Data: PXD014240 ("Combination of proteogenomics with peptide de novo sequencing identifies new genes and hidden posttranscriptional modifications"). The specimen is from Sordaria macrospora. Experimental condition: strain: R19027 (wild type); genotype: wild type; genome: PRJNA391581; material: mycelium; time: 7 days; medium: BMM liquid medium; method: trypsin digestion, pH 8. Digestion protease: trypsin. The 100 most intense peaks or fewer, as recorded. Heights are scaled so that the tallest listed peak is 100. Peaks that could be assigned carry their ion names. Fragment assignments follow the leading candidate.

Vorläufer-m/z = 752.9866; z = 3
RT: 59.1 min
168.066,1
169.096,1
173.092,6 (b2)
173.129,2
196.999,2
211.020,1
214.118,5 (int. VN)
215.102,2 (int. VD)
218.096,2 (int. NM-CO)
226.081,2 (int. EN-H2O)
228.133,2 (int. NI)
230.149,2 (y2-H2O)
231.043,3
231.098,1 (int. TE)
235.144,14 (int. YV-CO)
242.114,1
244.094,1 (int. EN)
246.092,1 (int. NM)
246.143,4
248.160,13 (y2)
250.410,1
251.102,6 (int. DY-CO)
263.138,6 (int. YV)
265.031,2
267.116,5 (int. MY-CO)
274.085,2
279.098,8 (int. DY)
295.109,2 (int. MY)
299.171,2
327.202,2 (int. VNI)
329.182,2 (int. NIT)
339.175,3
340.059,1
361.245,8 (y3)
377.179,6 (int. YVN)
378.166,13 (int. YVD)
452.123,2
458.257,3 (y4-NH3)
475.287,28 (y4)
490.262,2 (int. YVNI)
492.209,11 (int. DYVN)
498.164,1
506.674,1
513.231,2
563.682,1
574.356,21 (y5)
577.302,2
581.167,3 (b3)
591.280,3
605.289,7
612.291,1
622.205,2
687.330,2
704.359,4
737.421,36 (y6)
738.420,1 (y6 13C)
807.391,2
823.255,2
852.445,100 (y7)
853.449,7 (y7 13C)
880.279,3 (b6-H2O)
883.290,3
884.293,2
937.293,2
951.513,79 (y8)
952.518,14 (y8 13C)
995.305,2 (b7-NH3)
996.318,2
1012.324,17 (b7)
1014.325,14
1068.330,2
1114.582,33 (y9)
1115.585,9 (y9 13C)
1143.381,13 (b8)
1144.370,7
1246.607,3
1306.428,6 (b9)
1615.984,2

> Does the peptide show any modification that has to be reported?
Reportable modification: yes; glutathionylation on C3.

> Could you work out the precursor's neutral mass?
Multiplying (m/z − 1.00728) by 3 gives a neutral mass of 2255.938 Da.

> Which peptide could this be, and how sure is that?
* TAC[+305.0682]STENMYVDYVNITK, high, 90%

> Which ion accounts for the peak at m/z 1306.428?
The annotation at m/z 1306.428 is b9, which stands for the first 9 residues (TACSTENMY), charge 1+.

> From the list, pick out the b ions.
b2, b3, b7, b8 and b9.

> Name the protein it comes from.
Pyruvate kinase (SMACR_04927, A0A8S8ZME6), residues 132 to 148.